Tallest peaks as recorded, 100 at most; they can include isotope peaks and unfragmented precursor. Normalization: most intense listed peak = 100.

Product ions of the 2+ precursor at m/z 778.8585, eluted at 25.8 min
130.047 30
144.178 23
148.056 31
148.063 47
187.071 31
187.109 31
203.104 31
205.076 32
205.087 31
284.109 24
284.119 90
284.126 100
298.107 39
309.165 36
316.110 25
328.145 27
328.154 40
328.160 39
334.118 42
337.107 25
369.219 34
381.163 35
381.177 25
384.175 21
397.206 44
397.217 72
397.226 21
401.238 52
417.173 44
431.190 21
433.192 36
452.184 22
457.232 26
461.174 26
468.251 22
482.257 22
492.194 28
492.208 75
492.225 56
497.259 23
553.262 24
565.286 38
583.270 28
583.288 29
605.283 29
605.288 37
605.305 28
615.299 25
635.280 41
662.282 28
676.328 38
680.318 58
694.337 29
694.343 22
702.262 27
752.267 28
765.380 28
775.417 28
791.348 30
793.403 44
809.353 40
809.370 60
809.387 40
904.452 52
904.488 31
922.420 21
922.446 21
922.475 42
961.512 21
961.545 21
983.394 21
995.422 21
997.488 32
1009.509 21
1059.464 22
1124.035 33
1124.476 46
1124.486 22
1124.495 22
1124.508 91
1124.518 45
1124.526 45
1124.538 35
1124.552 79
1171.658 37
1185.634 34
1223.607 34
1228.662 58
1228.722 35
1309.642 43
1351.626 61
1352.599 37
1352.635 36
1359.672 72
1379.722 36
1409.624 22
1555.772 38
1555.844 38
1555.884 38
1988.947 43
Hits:
1) EPPGELADISDVEGE (99%)
Formula: C65H101N15O29; Monoisotopic mass: 1555.6890 Da; Precursor mass error: +8.7 ppm; Intensity explained: 27%; Backbone bonds with an ion: 9 of 14; From protein: UV excision repair protein RAD23 homolog A (RAD23A, P54725); Precursor neutral mass: 1555.702 Da
Annotated peaks: 284.13 internal PGE, 1124.51 b11, 492.21 b5-H2O, 809.37 b8, 904.45 b9-H2O, 148.06 y1, 397.21 internal PGEL, 334.12 y3, 676.33 b7-H2O, 605.29 b6-H2O, 1352.60 b13, 433.19 y4, 1223.61 b12, 205.09 y2, 187.07 y2-H2O, 130.05 y1-H2O, 791.35 b8-H2O, 583.27 internal PGELAD, 381.18 b4, 316.11 y3-H2O, 468.25 internal PGELA, 694.34 b7, 1409.62 b14, 1009.51 b10, 922.45 b9

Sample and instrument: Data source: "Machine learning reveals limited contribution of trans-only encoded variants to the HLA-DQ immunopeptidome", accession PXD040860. The sample was sourced from Homo sapiens. Sample conditions: run type: fraction series; strain: IHW09063; material: HLA-homozygous B lymphoblastoid cells; medium: RPMI with 15% fetal bovine serum and sodium pyruvate; extract: HLA-DQ-bound peptides (SPVL3 antibody affinity eluate); fraction: RP-HPLC fraction 21. Protease digestion: not performed. The instrument in this experiment was TripleTOF 5600.